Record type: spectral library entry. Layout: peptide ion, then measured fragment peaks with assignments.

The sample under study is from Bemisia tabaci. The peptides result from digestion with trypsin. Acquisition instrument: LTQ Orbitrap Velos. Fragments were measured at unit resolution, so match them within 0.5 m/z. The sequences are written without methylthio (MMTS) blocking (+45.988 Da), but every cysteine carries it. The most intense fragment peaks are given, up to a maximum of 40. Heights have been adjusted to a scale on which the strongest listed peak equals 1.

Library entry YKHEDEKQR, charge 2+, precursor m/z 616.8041
mass_to_charge=231.17, h=0.062
mass_to_charge=247.28, h=0.028
mass_to_charge=267.10, h=0.025
mass_to_charge=274.39, h=0.022
mass_to_charge=275.33, h=0.030
mass_to_charge=292.42, h=0.103
mass_to_charge=303.40, h=0.023
mass_to_charge=382.43, h=0.025
mass_to_charge=394.24, h=0.016
mass_to_charge=411.46, h=0.061
mass_to_charge=429.39, h=0.020
mass_to_charge=431.47, h=0.087
mass_to_charge=453.47, h=0.028
mass_to_charge=462.58, h=0.041
mass_to_charge=471.44, h=1.000, assignment=y7 2+
mass_to_charge=472.19, h=0.016
mass_to_charge=535.41, h=0.102, assignment=y8 2+
mass_to_charge=558.15, h=0.059, assignment=b4
mass_to_charge=560.32, h=0.213, assignment=y4
mass_to_charge=561.31, h=0.042, assignment=y4 isotope
mass_to_charge=564.91, h=0.036
mass_to_charge=590.92, h=0.140
mass_to_charge=599.12, h=0.053
mass_to_charge=599.80, h=0.026
mass_to_charge=607.99, h=0.294, assignment=p-H2O 2+
mass_to_charge=608.80, h=0.024
mass_to_charge=673.30, h=0.126, assignment=b5
mass_to_charge=674.29, h=0.046, assignment=b5 isotope
mass_to_charge=675.32, h=0.184, assignment=y5
mass_to_charge=676.35, h=0.043, assignment=y5 isotope
mass_to_charge=786.38, h=0.025, assignment=y6-H2O
mass_to_charge=802.30, h=0.053, assignment=b6
mass_to_charge=803.34, h=0.015, assignment=b6 isotope
mass_to_charge=804.36, h=0.278, assignment=y6
mass_to_charge=805.34, h=0.090, assignment=y6 isotope
mass_to_charge=924.37, h=0.016, assignment=y7-NH3
mass_to_charge=930.37, h=0.022, assignment=b7
mass_to_charge=941.37, h=0.602, assignment=y7
mass_to_charge=942.35, h=0.216, assignment=y7 isotope
mass_to_charge=1040.30, h=0.022
Reliability: confident

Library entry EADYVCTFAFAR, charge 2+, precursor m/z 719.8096
mass_to_charge=393.51, h=0.135
mass_to_charge=433.37, h=0.082
mass_to_charge=435.31, h=0.081
mass_to_charge=461.21, h=0.153, assignment=b4-H2O
mass_to_charge=464.38, h=0.162, assignment=y4
mass_to_charge=532.29, h=0.078
mass_to_charge=560.16, h=0.187, assignment=b5-H2O
mass_to_charge=578.14, h=0.188, assignment=b5
mass_to_charge=611.34, h=0.161, assignment=y5
mass_to_charge=638.51, h=0.122
mass_to_charge=661.47, h=0.091
mass_to_charge=669.59, h=0.114
mass_to_charge=670.45, h=0.102
mass_to_charge=685.36, h=0.073
mass_to_charge=687.41, h=0.076
mass_to_charge=701.59, h=0.196
mass_to_charge=702.30, h=0.119
mass_to_charge=707.28, h=0.105
mass_to_charge=709.57, h=0.090
mass_to_charge=710.55, h=0.297
mass_to_charge=711.39, h=0.066
mass_to_charge=712.40, h=0.164, assignment=y6
mass_to_charge=804.41, h=0.072
mass_to_charge=810.26, h=0.060, assignment=b7-H2O
mass_to_charge=845.73, h=0.062
mass_to_charge=861.33, h=1.000, assignment=y7
mass_to_charge=862.35, h=0.185, assignment=y7 isotope
mass_to_charge=885.49, h=0.067
mass_to_charge=939.29, h=0.103
mass_to_charge=957.02, h=0.068
mass_to_charge=960.30, h=0.346, assignment=y8
mass_to_charge=961.27, h=0.067, assignment=y8 isotope
mass_to_charge=975.31, h=0.068, assignment=b8
mass_to_charge=983.09, h=0.065
mass_to_charge=1002.30, h=0.113
mass_to_charge=1003.34, h=0.194
mass_to_charge=1004.40, h=0.063
mass_to_charge=1028.36, h=0.076, assignment=b9-H2O
mass_to_charge=1046.16, h=0.083, assignment=b9
mass_to_charge=1123.37, h=0.071, assignment=y9
Reliability: confident

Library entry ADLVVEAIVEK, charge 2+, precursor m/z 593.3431
mass_to_charge=300.30, h=0.115
mass_to_charge=353.51, h=0.086
mass_to_charge=371.51, h=0.110
mass_to_charge=375.50, h=0.154
mass_to_charge=399.44, h=0.246
mass_to_charge=480.64, h=0.117
mass_to_charge=488.39, h=0.164, assignment=y4
mass_to_charge=494.83, h=0.267
mass_to_charge=498.28, h=0.170, assignment=b5
mass_to_charge=500.23, h=0.122
mass_to_charge=513.29, h=0.091
mass_to_charge=531.53, h=0.117
mass_to_charge=551.36, h=0.103
mass_to_charge=559.35, h=0.173, assignment=y5
mass_to_charge=560.37, h=0.070, assignment=y5 isotope
mass_to_charge=575.26, h=0.103
mass_to_charge=576.34, h=0.116
mass_to_charge=577.35, h=0.090
mass_to_charge=580.23, h=0.072
mass_to_charge=581.51, h=0.093
mass_to_charge=583.58, h=0.178
mass_to_charge=584.37, h=0.170
mass_to_charge=627.30, h=0.117, assignment=b6
mass_to_charge=628.55, h=0.270
mass_to_charge=659.30, h=0.265
mass_to_charge=688.37, h=0.325, assignment=y6
mass_to_charge=698.35, h=0.121, assignment=b7
mass_to_charge=730.04, h=0.184
mass_to_charge=750.97, h=0.077
mass_to_charge=768.49, h=0.071
mass_to_charge=769.38, h=0.166
mass_to_charge=772.48, h=0.312
mass_to_charge=773.62, h=0.086
mass_to_charge=787.41, h=1.000, assignment=y7
mass_to_charge=811.36, h=0.197, assignment=b8
mass_to_charge=875.33, h=0.112
mass_to_charge=886.46, h=0.237, assignment=y8
mass_to_charge=910.37, h=0.080, assignment=b9
mass_to_charge=988.38, h=0.097
mass_to_charge=999.48, h=0.078, assignment=y9
Reliability: probable

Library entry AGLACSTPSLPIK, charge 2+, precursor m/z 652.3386
mass_to_charge=313.55, h=0.135
mass_to_charge=320.38, h=0.099
mass_to_charge=357.54, h=0.505
mass_to_charge=434.28, h=0.102, assignment=a5
mass_to_charge=462.26, h=0.165, assignment=b5
mass_to_charge=567.48, h=0.121
mass_to_charge=586.93, h=0.125
mass_to_charge=588.38, h=0.121, assignment=y11 2+
mass_to_charge=592.88, h=0.164
mass_to_charge=598.83, h=0.594
mass_to_charge=609.35, h=0.926
mass_to_charge=610.35, h=0.232
mass_to_charge=614.16, h=0.233
mass_to_charge=624.28, h=0.138
mass_to_charge=632.29, h=0.235, assignment=b7-H2O
mass_to_charge=634.45, h=0.781
mass_to_charge=635.30, h=0.265
mass_to_charge=636.35, h=0.152
mass_to_charge=637.32, h=0.151
mass_to_charge=638.37, h=0.128
mass_to_charge=640.63, h=0.167
mass_to_charge=641.51, h=0.129
mass_to_charge=643.32, h=1.000, assignment=p-H2O 2+
mass_to_charge=643.94, h=0.297
mass_to_charge=755.44, h=0.291, assignment=y7
mass_to_charge=756.49, h=0.102, assignment=y7 isotope
mass_to_charge=776.12, h=0.170
mass_to_charge=842.47, h=0.425, assignment=y8
mass_to_charge=843.43, h=0.182, assignment=y8 isotope
mass_to_charge=849.05, h=0.218
mass_to_charge=897.53, h=0.310
mass_to_charge=906.31, h=0.103
mass_to_charge=929.36, h=0.170, assignment=b10-H2O
mass_to_charge=947.27, h=0.325, assignment=b10
mass_to_charge=948.29, h=0.101, assignment=b10 isotope
mass_to_charge=991.38, h=0.698, assignment=y9
mass_to_charge=992.40, h=0.313, assignment=y9 isotope
mass_to_charge=1062.36, h=0.296, assignment=y10
mass_to_charge=1063.39, h=0.101, assignment=y10 isotope
mass_to_charge=1157.41, h=0.104, assignment=b12
Reliability: confident